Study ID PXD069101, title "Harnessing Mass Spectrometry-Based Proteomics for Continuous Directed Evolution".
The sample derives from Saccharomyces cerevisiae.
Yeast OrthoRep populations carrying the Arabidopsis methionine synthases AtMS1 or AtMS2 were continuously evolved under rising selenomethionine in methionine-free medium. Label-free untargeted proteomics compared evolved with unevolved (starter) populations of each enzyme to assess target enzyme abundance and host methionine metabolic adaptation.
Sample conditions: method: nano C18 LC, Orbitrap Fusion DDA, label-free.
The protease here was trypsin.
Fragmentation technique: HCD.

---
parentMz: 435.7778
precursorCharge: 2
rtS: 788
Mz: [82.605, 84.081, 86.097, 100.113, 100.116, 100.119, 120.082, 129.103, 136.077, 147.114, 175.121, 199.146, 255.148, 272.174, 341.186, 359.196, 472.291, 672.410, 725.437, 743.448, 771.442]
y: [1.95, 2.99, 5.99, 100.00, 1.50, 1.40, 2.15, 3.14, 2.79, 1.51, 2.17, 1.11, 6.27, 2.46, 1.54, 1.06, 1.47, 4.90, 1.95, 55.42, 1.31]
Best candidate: VSVLSPLR
ID confidence: 0.40
Annotation: 175.121: y_1, 472.291: y_4, 86.097: Imm-L/I